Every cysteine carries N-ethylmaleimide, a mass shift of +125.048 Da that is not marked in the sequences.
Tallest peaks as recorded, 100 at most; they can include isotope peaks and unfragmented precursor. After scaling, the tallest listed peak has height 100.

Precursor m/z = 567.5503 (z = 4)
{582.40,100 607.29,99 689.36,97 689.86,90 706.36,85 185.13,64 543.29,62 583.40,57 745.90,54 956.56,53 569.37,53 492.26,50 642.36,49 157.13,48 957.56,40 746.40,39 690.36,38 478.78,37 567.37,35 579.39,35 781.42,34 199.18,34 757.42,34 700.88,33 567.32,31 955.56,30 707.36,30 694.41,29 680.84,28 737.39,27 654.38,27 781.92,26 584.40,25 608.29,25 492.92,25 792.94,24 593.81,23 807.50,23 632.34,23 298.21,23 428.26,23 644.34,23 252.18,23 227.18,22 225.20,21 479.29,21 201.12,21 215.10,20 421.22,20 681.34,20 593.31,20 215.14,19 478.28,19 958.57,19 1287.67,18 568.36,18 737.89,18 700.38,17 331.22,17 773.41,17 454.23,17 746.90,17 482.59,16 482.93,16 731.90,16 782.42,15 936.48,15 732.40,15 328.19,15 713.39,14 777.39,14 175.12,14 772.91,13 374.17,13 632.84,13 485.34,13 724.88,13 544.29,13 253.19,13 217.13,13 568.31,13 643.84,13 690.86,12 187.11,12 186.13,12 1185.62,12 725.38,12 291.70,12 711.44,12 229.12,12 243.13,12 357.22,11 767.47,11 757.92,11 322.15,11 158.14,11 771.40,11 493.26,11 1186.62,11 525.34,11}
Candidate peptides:
1. [+26.0157]-ILHQHKDFFANLAVDAVM[+15.9949]R, 80%
Precursor neutral mass: 2266.172 Da
Peak annotations: 607.29 (y5); 689.36 (b11++); 689.86 (b11++ 13C); 706.36 (y6); 543.29 (y5-CH4SO); 745.90 (b12++); 492.26 (y4); 642.36 (y6-CH4SO); 746.40 (b12++ 13C); 690.36 (b11++ 13C2); 781.42 (b13++); 707.36 (y6 13C); 680.84 (b11-NH3++); 737.39 (b12-NH3++); 781.92 (b13++ 13C); 608.29 (y5 13C); 632.34 (b10++); 428.26 (y4-CH4SO); 225.20 (a2); 421.22 (y3); 681.34 (b11-NH3++ 13C); 737.89 (b12-NH3++ 13C); 773.41 (b13-NH3++ 13C); 746.90 (b12++ 13C2); 782.42 (b13++ 13C2); 328.19 (b5++); 713.39 (y7-CH4SO); 777.39 (y7); 175.12 (y1); 772.91 (b13-NH3++); 632.84 (b10++ 13C); 544.29 (y5-CH4SO 13C); 253.19 (b2); 690.86 (b11++ 13C3); 357.22 (y3-CH4SO); 322.15 (y2)

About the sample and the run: Taxon: Drosophila melanogaster. The sample: strain: S2R+; material: cells; silac mix: Hakai knockdown (heavy) vs lacZ control knockdown (light), forward. The protein sample was treated with trypsin for digestion. Setup: Q Exactive Plus, HCD.